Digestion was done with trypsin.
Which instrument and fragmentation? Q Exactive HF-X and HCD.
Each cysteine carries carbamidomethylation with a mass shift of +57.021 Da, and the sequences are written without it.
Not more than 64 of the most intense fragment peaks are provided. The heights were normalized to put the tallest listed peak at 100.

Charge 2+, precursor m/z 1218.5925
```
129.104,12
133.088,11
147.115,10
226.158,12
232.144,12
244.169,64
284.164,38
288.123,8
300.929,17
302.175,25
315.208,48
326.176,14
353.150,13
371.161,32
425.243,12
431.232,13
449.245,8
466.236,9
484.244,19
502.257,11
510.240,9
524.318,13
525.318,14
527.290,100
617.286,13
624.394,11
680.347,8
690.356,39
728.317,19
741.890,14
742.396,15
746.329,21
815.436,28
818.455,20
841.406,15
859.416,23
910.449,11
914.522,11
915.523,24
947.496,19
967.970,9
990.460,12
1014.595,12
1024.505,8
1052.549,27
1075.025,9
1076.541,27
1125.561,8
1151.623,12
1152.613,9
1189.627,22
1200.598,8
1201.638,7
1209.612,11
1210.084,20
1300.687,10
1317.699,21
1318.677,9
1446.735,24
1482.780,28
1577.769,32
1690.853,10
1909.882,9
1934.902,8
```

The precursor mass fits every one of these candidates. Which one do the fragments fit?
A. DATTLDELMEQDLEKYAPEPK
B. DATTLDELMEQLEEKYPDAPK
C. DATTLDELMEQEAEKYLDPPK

Answer: B

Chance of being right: 99%
Annotation: y1-H2O = 129.104; y1 = 147.115; y2-H2O = 226.158; y2 = 244.169; b3 = 288.123; y3 = 315.208; b4-H2O = 371.161; b5-H2O = 484.244; b5 = 502.257; y5 = 527.290; b6 = 617.286; y6 = 690.356; b7-H2O = 728.317; b7 = 746.329; y7 = 818.455; b8-H2O = 841.406; b8 = 859.416; y15^2 = 910.449; y8 = 947.496; y16^2 = 967.970; b9 = 990.460; y17^2 = 1024.505; y18^2 = 1075.025; y9 = 1076.541; y19^2 = 1125.561; y10 = 1189.627; precursor-NH3^2 = 1210.084; y11 = 1317.699; y12 = 1446.735; y13 = 1577.769; y14 = 1690.853; b16 = 1909.882